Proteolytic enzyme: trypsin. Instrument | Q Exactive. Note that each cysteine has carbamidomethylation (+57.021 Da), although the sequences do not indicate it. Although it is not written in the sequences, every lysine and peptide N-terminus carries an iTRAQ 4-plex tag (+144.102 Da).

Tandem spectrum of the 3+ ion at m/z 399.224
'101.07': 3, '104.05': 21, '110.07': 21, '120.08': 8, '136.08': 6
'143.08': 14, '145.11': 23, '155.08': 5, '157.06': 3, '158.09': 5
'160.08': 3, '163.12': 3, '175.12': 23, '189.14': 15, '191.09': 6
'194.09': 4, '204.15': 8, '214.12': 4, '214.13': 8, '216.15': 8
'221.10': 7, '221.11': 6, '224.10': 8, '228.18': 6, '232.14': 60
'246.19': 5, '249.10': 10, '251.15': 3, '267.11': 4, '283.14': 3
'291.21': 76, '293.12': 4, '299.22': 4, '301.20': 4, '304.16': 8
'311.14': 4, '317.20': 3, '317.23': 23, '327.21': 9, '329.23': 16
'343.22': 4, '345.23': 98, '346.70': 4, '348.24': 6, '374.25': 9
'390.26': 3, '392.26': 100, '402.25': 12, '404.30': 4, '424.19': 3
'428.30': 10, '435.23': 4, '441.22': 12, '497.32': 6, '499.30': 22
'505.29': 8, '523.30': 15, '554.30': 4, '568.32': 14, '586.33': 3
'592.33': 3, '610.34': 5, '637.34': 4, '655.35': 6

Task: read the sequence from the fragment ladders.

The 3+ precursor ion, m/z 399.224, has neutral mass 1194.650 Da.

With water plus a proton (19.018) as the starting point, the y ladder from the C-terminus reads:
y1 291.21: +272.19 = K(+144.10)
y2 392.26: +101.05 = T
y3 523.30: +131.04 = M
y4 610.34: +87.04 = S
Gap between the last y ion and the whole peptide (MH+): 585.32 = residues not identified by this step

b-ion ladder, read starting at the N-terminus, from a single proton (1.007):
b1 232.14: +231.13 = S with the terminal +144.10
b2 345.23: +113.09 = L/I
b4 499.30: +154.07 = a mass that would fit G + P
b5 586.33: +87.03 = S

Together the steps give SL{154.07}SSMTK, with each open stretch written as its mass. Read L as L or I.

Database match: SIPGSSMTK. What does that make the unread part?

Gap 154.07 -> PG (154.074)
The whole peptide comes to 1194.652 Da, against 1194.650 measured.

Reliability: 0.99
Annotation: imm(M) (104.05), cleaved tag (145.11), int. PG (155.08), a1 (204.15), b1 (232.14), y1 (291.21), a2 (317.23), b2-H2O (327.21), b2 (345.23), y2-H2O (374.25), y2 (392.26), b4 (499.30), y3-H2O (505.29), y3 (523.30), b5-H2O (568.32), b5 (586.33), y4-H2O (592.33), y4 (610.34), b6-H2O (655.35)